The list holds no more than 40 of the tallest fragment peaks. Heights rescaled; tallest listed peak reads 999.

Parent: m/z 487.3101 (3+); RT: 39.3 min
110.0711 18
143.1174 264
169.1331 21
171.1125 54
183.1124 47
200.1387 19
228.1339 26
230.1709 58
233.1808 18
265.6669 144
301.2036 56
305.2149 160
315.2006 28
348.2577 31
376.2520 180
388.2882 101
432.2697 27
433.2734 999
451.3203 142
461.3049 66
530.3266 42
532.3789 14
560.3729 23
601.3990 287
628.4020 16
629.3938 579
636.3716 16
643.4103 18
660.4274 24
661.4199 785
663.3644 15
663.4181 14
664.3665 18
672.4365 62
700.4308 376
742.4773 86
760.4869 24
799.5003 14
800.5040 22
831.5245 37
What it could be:
1. (tmtpro)-AGPVAVQ(-nh3)VK(tmtpro) (moderate, 75%)
Precursor neutral mass: 1458.908 Da
Marked peaks:
143.1174	int VA-CO
171.1125	int VA
305.2149	whole tag
348.2577	a1
376.2520	b1
433.2734	b2
451.3203	y1
530.3266	b3
532.3789	y2-H2O
601.3990	a4
629.3938	b4
643.4103	y3-H2O
661.4199	y3
672.4365	a5
700.4308	b5
742.4773	y4-H2O
760.4869	y4
799.5003	b6
831.5245	y5

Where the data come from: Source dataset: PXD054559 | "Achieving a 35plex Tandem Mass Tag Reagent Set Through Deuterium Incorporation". Taxonomy: Homo sapiens. Conditions of this sample: material: cells. The proteins had been digested by trypsin. Fragmentation mode: HCD.